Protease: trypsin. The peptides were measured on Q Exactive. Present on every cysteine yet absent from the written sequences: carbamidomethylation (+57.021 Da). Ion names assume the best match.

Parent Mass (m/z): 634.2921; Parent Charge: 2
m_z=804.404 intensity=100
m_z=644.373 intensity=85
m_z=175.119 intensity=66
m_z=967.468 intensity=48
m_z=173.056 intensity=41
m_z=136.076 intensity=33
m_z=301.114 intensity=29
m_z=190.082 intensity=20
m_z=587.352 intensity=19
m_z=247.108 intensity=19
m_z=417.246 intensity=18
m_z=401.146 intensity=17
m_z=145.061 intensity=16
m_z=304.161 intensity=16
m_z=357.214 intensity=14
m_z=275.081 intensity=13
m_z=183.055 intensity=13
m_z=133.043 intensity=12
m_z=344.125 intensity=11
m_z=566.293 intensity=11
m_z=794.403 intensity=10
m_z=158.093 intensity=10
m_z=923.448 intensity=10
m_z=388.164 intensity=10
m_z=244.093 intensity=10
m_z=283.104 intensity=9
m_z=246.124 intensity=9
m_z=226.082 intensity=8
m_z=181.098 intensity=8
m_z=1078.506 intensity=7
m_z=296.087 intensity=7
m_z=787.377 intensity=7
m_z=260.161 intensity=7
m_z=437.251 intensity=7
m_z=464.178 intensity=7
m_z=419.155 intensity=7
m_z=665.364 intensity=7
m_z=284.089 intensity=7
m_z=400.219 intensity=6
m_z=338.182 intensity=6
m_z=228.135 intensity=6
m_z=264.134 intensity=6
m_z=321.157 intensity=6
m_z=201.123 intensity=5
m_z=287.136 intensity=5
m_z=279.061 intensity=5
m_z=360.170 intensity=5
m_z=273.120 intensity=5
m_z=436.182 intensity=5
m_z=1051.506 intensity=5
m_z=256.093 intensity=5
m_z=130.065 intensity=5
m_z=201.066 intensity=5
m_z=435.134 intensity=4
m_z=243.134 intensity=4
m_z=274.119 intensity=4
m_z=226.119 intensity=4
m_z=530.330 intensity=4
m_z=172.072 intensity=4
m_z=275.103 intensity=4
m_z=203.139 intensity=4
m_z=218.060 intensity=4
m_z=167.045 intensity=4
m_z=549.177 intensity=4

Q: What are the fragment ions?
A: 175.119 is y1 +R, 304.161 is y2 +E, 417.246 is y3 +L, 530.330 is y4 +L, 587.352 is y5 +G, 644.373 is y6 +G, 804.404 is y7 +C, 967.468 is y8 +Y, 173.056 is b2 +GD, 301.114 is b3 +Q, 464.178 is b4 +Y, 158.093 is y1-NH3, 287.136 is y2-NH3, 400.219 is y3-NH3, 787.377 is y7-NH3, 1078.506 is y9-NH3, 283.104 is b3-H2O, 284.089 is b3-NH3, 145.061 is a2, 273.120 is a3, 436.182 is a4, 218.060 is int(CG), 228.135 is int(GGL), 243.134 is int(LE), 244.093 is int(DQ), 275.081 is int(CGG), 388.164 is int(CGGL), 133.043 is C(cam) immonium, 136.076 is Y immonium

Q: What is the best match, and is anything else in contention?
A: GDQYCGGLLER [99%]

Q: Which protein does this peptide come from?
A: Procollagen C-endopeptidase enhancer 2 (PCOLCE2, A0A9L0S491), residues 149 to 159.

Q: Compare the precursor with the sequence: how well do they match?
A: Against the calculated m/z of 634.2904, the error is +2.6 ppm.

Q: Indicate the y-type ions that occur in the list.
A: y1, y2, y3, y4, y5, y6, y7 and y8.